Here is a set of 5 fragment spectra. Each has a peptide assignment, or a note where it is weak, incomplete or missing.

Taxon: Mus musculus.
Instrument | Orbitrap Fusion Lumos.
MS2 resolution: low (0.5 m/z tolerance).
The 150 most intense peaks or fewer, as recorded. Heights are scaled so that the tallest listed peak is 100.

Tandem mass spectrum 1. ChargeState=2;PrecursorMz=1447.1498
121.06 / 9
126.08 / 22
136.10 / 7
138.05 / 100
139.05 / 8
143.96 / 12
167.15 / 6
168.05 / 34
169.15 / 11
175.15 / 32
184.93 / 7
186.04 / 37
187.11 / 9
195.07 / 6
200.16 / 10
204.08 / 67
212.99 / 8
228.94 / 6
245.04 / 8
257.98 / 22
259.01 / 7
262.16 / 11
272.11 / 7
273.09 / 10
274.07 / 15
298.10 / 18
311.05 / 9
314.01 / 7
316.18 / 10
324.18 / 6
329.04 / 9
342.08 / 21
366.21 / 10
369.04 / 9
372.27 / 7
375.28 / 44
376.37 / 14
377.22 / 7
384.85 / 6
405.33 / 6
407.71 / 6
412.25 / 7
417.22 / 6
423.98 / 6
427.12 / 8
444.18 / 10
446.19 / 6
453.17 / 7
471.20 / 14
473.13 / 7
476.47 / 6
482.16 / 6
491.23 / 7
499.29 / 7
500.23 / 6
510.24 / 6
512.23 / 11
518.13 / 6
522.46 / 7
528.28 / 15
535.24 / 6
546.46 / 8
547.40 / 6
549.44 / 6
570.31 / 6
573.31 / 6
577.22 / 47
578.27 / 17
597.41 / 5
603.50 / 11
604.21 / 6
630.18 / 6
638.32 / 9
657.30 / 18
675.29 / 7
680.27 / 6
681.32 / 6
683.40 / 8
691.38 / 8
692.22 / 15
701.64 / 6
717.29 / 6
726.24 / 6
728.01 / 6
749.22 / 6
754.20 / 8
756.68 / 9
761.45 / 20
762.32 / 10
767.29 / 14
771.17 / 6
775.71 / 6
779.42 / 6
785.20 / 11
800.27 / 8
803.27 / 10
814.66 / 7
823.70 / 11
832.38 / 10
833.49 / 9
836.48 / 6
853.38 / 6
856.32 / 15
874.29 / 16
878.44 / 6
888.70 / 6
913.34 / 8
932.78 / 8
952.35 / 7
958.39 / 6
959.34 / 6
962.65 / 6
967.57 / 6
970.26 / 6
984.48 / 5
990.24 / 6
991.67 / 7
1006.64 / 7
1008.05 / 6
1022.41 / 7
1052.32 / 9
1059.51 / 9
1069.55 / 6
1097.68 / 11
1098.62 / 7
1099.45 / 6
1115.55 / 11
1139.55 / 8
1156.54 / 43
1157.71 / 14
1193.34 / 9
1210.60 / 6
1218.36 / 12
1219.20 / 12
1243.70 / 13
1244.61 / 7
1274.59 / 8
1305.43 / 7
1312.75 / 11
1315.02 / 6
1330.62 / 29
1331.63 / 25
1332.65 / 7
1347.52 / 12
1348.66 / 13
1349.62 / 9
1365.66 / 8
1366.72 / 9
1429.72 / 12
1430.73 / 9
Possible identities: no confident match

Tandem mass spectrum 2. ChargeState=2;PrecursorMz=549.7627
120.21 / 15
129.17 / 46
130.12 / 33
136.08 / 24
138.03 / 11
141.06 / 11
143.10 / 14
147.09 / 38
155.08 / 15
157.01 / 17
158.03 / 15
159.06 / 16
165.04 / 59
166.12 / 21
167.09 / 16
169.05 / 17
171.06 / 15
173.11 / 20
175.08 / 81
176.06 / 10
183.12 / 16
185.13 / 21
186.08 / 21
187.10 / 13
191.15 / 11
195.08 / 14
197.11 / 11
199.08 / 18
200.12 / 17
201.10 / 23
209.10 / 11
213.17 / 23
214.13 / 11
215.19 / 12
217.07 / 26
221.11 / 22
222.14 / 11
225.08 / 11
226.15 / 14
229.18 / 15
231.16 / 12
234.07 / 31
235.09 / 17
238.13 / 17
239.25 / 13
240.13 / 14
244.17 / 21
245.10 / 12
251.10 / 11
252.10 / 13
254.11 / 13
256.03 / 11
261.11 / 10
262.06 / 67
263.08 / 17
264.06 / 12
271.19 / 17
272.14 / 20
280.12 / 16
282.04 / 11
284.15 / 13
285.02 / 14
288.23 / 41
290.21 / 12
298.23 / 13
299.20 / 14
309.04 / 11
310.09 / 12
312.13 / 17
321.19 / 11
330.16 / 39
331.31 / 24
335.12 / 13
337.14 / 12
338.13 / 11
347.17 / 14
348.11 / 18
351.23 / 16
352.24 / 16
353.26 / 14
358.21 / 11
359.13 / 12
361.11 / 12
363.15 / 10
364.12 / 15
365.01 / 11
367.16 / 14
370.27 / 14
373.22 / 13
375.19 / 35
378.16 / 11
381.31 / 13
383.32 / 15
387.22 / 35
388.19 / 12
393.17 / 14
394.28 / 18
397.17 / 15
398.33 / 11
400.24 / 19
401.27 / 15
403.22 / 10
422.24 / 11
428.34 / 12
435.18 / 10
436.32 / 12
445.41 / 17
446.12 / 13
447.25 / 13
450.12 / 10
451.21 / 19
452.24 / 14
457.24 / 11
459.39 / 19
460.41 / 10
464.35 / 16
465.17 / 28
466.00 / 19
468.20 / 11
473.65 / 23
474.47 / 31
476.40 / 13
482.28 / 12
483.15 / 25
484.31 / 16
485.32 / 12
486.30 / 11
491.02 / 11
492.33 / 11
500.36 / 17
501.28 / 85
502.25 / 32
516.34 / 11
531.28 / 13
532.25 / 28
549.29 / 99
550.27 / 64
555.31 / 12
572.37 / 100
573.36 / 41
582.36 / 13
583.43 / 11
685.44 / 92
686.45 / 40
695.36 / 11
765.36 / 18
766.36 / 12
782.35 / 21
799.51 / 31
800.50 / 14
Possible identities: no reliable match

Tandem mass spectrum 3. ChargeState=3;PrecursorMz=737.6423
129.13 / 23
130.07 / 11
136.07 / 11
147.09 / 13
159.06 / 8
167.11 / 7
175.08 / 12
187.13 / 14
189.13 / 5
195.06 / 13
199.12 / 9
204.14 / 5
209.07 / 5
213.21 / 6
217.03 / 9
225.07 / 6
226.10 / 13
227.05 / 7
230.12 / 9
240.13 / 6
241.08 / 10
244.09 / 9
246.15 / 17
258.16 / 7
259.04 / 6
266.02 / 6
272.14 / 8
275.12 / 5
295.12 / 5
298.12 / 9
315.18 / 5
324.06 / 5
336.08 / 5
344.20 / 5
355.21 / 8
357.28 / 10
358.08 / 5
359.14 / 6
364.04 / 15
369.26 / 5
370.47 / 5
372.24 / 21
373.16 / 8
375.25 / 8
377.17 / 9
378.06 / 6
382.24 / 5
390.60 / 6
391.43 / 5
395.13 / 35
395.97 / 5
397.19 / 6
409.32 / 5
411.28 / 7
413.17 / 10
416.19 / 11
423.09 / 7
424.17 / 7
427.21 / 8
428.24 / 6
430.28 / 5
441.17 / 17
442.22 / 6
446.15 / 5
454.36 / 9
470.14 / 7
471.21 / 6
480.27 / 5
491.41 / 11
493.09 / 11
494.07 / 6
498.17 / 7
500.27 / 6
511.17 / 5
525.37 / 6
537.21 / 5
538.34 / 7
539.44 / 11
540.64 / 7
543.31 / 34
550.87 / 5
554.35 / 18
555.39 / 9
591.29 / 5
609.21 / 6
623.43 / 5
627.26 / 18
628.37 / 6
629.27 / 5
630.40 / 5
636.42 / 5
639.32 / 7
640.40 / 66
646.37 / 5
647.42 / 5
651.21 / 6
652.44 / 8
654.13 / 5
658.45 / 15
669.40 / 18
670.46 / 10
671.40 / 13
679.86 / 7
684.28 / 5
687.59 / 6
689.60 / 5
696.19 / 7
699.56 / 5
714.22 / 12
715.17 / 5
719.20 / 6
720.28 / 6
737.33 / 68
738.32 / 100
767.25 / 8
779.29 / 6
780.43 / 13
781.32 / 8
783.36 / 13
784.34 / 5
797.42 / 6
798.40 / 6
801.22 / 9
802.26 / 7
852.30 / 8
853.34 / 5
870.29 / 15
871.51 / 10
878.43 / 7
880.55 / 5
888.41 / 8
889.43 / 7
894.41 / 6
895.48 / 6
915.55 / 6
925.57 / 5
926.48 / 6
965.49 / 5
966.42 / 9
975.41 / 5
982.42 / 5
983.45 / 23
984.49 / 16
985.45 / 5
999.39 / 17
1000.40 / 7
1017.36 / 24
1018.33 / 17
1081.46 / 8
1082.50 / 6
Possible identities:
1. SESHGESSSELGEQDLS[+79.9663]PQK, 98%
Peak assignments: 147.09 -> y1+, 275.12 -> y2+, 372.24 -> y3+, 652.44 -> y5+, 767.25 -> y6+, 1081.46 -> y9+, 217.03 -> b2+, 498.17 -> b5+, 627.26 -> b6+, 714.22 -> b7+, 801.22 -> b8+, 888.41 -> b9+, 1017.36 -> b10+, 780.43 -> b15++, 129.13 -> y1-H2O+, 554.35 -> y5-H3PO4+, 669.40 -> y6-H3PO4+, 797.42 -> y7-H3PO4+, 926.48 -> y8-H3PO4+, 983.45 -> y9-H3PO4+, 480.27 -> b5-H2O+, 189.13 -> a2+, 441.17 -> b4+ or y4-H3PO4+, 628.37 -> b6+ M+1, 670.46 -> y6-H3PO4+ M+1, 715.17 -> b7+ M+1, 984.49 -> y9-H3PO4+ M+1, 1018.33 -> b10+ M+1, 1082.50 -> y9+ M+1

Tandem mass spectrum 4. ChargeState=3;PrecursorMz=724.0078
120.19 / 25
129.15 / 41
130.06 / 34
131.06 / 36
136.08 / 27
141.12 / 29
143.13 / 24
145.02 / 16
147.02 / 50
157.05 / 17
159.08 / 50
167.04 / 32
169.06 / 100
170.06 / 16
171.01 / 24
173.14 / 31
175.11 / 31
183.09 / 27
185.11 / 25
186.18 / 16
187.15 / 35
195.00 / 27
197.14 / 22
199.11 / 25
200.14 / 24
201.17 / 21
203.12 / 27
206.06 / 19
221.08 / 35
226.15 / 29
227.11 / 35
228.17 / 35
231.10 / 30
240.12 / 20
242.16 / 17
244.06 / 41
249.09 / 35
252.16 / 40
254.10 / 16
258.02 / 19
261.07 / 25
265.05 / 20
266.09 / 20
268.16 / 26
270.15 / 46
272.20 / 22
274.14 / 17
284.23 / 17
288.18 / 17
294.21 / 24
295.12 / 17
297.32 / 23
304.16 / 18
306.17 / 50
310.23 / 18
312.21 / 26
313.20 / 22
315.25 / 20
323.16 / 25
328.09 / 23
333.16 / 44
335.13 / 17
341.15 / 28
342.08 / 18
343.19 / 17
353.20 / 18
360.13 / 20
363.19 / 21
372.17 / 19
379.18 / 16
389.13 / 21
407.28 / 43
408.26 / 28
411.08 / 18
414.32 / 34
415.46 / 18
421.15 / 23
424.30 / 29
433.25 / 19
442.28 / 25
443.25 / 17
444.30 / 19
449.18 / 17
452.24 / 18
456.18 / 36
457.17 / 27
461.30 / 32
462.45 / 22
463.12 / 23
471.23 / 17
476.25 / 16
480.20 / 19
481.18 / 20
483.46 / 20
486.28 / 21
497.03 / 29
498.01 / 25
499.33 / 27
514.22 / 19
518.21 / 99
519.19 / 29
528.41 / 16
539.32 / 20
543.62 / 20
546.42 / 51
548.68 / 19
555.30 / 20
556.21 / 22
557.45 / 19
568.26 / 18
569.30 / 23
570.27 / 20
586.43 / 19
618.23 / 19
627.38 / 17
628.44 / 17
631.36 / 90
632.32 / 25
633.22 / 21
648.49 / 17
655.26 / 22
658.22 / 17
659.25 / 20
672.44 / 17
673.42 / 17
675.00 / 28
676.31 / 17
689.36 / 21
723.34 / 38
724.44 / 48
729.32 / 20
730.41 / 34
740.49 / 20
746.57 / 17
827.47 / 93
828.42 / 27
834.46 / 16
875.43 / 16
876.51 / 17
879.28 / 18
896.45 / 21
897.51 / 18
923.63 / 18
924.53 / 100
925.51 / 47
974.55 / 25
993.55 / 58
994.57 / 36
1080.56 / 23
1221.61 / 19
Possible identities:
1. SAFTPATATGSSPS[+79.9663]PVLGQGEK, 90%
Peak assignments: 147.02 -> y1+, 333.16 -> y3+, 461.30 -> y4+, 518.21 -> y5+, 631.36 -> y6+, 730.41 -> y7+, 827.47 -> y8+, 414.32 -> y8++, 546.42 -> y10++, 159.08 -> b2+, 306.17 -> b3+, 407.28 -> b4+, 676.31 -> b7+, 129.15 -> y1-H2O+, 896.45 -> y9-H3PO4+, 993.55 -> y10-H3PO4+, 1080.56 -> y11-H3PO4+, 141.12 -> b2-H2O+, 486.28 -> b5-H2O+, 729.32 -> b8-H2O+, 131.06 -> a2+, 288.18 -> b3-H2O+ or b6++, 519.19 -> y5+ M+1, 632.32 -> y6+ M+1, 828.42 -> y8+ M+1, 994.57 -> y10-H3PO4+ M+1

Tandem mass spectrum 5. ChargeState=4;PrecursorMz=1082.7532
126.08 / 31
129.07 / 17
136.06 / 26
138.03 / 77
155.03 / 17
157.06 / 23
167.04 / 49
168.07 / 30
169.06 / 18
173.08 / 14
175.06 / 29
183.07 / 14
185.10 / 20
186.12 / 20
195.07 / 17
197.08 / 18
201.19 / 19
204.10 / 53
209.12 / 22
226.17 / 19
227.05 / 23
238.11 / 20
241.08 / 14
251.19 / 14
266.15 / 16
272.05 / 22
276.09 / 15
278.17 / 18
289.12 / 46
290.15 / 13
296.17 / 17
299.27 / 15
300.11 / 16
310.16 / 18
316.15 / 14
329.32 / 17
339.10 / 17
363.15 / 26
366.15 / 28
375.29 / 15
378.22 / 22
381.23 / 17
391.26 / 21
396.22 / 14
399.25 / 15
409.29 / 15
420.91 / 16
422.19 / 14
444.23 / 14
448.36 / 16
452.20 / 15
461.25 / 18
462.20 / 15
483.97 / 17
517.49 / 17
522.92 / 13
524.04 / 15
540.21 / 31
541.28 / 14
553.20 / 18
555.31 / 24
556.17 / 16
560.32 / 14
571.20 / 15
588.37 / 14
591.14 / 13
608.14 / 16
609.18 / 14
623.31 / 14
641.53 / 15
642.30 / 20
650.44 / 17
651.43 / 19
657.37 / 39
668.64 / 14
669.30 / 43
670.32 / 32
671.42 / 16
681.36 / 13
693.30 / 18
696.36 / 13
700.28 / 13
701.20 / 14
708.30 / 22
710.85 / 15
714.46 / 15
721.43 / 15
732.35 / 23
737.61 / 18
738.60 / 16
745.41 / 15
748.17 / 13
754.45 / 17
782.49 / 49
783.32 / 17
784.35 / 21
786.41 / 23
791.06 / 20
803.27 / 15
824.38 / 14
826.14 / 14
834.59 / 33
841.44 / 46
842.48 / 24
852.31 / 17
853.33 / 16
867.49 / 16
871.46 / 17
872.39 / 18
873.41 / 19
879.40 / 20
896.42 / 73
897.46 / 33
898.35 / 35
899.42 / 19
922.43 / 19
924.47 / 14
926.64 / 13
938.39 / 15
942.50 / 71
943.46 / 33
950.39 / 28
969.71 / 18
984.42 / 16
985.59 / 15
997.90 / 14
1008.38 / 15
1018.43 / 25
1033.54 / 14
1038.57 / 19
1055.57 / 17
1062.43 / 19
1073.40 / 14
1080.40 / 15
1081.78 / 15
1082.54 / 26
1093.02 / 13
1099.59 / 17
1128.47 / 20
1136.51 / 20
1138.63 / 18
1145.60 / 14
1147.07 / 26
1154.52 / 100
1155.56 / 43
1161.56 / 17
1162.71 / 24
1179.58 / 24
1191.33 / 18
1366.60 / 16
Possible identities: no confident match